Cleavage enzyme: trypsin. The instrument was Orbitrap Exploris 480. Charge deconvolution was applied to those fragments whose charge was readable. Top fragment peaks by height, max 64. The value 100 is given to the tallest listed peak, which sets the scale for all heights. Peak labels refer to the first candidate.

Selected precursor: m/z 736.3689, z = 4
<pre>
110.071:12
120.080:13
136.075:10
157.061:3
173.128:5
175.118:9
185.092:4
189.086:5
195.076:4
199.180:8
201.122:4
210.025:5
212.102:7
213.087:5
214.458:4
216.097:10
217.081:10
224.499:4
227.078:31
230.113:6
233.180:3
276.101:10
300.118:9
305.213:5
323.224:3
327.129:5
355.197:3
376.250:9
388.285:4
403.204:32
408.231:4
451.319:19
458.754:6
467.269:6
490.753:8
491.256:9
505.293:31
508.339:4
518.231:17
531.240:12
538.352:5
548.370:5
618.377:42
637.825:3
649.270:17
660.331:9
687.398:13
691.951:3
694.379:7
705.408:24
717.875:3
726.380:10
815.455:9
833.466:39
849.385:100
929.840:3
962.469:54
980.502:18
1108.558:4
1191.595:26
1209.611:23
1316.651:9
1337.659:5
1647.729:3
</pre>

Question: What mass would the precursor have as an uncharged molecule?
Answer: 2941.446 Da = 4 × (m/z − 1.00728).

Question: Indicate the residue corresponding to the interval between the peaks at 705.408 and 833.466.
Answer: Observed difference: 128.058. Matching residue: glutamine (Q). Residue mass: 128.059.

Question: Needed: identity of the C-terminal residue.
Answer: Residue: arginine (R).

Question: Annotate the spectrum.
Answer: 175.118 y1 +R; 403.204 y3 +NN; 518.231 y4 +D; 649.270 y5 +M; 849.385 y7 +LS; 962.469 y8 +I; 376.250 b1 +(+304.21)-A; 505.293 b2 +E; 618.377 b3 +L; 705.408 b4 +S; 833.466 b5 +Q; 980.502 b6 +M(+15.99); 1108.558 b7 +Q; 1209.611 b8 +T; 1337.659 b9 +Q; 687.398 b4-H2O; 815.455 b5-H2O; 1191.595 b8-H2O; 173.128 int. LS-CO; 189.086 int. SE-CO; 201.122 int. LS; 212.102 int. QT-H2O; 216.097 int. SQ; 217.081 int. SE; 230.113 int. QT; 276.101 int. QM(+15.99); 305.213 intact tag

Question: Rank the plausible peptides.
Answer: (+304.21)-AELSQM(+15.99)QTQISETNVILSMDNNR
Probability: 99%